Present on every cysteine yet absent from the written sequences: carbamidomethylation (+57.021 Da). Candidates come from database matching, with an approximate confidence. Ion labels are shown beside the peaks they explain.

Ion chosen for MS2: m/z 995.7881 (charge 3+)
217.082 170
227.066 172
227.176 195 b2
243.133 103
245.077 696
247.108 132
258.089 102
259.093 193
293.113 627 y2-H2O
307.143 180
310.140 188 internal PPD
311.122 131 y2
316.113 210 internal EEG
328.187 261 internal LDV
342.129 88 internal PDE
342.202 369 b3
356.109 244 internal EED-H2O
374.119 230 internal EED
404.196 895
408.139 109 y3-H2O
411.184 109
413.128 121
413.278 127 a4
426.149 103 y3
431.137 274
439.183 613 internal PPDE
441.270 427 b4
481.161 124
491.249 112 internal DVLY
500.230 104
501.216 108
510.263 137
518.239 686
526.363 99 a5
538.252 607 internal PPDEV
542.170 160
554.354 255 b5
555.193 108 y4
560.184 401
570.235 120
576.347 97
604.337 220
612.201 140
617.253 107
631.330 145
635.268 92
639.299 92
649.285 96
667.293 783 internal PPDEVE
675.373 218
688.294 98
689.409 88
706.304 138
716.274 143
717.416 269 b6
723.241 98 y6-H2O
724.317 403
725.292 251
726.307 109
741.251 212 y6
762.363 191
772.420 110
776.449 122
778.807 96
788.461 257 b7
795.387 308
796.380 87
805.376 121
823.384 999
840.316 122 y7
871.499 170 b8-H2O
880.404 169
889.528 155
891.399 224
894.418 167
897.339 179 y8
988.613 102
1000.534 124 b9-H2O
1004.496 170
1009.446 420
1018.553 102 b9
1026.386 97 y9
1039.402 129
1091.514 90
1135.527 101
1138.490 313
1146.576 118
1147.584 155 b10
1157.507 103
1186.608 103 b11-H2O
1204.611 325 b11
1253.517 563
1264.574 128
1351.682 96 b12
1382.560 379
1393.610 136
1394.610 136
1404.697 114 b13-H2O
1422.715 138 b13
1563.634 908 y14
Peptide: ILDVLYATEEGFAPPDEVEGVGEEDEY (confidence 99%)
Chemical formula: C133H193N27O51
Calculated mass: 2984.3339 Da
Explained intensity: 42%
Bond coverage: 18 of 26
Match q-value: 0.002
Protein: Microtubule-associated protein RP/EB family member 1 (PSYICH_LOCUS1335, A0A9P0CHY6)
Residues: 258-284
Taxon: Psylliodes chrysocephalus
Precursor neutral mass: 2984.342 Da

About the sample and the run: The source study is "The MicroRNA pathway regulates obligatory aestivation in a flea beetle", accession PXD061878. The sample was taken from Psylliodes chrysocephalus. Digestion of the proteins employed trypsin. The peptide ions were fragmented by HCD; the mass spectrometer was Q Exactive.